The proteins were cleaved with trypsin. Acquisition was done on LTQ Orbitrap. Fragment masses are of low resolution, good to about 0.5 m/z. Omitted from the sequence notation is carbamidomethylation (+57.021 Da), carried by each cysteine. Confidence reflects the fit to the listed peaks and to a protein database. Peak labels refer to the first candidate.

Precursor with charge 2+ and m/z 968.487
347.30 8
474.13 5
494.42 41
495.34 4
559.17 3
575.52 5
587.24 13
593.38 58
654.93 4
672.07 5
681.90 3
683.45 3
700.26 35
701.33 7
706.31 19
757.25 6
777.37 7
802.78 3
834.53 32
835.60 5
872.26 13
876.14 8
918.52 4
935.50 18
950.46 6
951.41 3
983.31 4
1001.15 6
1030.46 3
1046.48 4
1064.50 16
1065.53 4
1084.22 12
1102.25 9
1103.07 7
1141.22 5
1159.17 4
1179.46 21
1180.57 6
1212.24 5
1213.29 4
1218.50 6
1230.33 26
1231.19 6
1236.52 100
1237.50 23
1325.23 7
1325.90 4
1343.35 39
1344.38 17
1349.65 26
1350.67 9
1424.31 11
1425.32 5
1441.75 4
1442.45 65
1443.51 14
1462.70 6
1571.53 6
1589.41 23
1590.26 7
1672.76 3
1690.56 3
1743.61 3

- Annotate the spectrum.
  [(347.30, "y3+"), (474.13, "b4+"), (494.42, "y4+"), (495.34, "y4+ M+1"), (559.17, "a5+"), (587.24, "b5+"), (593.38, "y5+"), (700.26, "b6+"), (701.33, "b6+ M+1"), (706.31, "y6+"), (757.25, "b7+"), (777.37, "y7+"), (834.53, "y8+"), (835.60, "y8+ M+1"), (872.26, "b8+"), (918.52, "y9-NH3+"), (935.50, "y9+"), (983.31, "b9-H2O+"), (1046.48, "y10-H2O+"), (1064.50, "y10+"), (1065.53, "y10+ M+1"), (1084.22, "b10-H2O+"), (1102.25, "b10+"), (1103.07, "b10+ M+1"), (1179.46, "y11+"), (1180.57, "y11+ M+1"), (1218.50, "y12-H2O+"), (1230.33, "b12+"), (1231.19, "b12+ M+1"), (1236.52, "y12+"), (1237.50, "y12+ M+1"), (1343.35, "b13+"), (1344.38, "b13+ M+1"), (1349.65, "y13+"), (1350.67, "y13+ M+1"), (1442.45, "b14+"), (1443.51, "b14+ M+1"), (1462.70, "y14+"), (1571.53, "b15-H2O+"), (1589.41, "b15+"), (1590.26, "b15+ M+1"), (1672.76, "b16-H2O+"), (1690.56, "b16+")]

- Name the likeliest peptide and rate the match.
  {"IAECLIGDETGAIVFTAR": "secure, 99%"}

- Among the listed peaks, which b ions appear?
  b4, b5, b6, b7, b8, b10, b12, b13, b14, b15 and b16.

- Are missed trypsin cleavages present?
  No, none.

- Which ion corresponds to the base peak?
  The peak at m/z 1236.52 is assigned to y12+, which represents the last 12 residues (GDETGAIVFTAR), charge 1+.